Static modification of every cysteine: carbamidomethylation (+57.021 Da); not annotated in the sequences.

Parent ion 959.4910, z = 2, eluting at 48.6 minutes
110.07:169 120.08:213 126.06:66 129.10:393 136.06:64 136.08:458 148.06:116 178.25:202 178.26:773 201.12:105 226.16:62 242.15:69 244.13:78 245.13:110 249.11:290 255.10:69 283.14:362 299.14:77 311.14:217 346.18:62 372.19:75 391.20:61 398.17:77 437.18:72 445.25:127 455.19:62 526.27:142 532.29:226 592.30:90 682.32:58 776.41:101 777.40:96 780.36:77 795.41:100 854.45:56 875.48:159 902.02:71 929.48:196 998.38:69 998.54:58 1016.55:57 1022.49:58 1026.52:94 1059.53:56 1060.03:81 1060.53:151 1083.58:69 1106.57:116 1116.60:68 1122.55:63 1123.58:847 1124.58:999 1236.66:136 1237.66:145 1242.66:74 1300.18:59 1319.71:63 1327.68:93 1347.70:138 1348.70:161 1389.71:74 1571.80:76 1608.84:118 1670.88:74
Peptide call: YFSGVQLPPHLSPFVTE (confidence 99%)
Modified residues: none
Molecular formula: C92H132N20O25
Calculated mass: 1916.9672 Da
Error: +0.1 ppm
Backbone bonds with an ion: 10 of 16
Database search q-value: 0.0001
Protein's organism: Homo sapiens
Measured neutral mass: 1916.967 Da
Stretches of unproven order: Y1-F2, V5-Q6, H10-S12, P13-V15
Peak labels:
  148.06 y1
  249.11 y2
  592.30 y5
  929.48 y8
  1026.52 y9
  1123.58 y10
  1236.66 y11
  311.14 b2
  398.17 b3
  455.19 b4
  682.32 b6
  795.41 b7
  1347.70 y12-NH3
  437.18 b4-H2O
  777.40 b7-H2O
  283.14 a2
  244.13 int. SGV
  372.19 int. SGVQ
  391.20 int. FSGV
  445.25 int. LPPH
  532.29 int. PPHLS
  110.07 imm H
  120.08 imm F
  136.08 imm Y
  1124.58 y10 isotope
  1237.66 y11 isotope
  1348.70 y12-NH3 isotope

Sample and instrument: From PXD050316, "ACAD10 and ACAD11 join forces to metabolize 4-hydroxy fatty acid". Sampled organism(s): Homo sapiens. Sample conditions: material: cell lysate affinity pull-down; extract: anti-HA pull-down. The proteins were cleaved with Glu-C. Data were collected with HCD fragmentation on Orbitrap Fusion Lumos.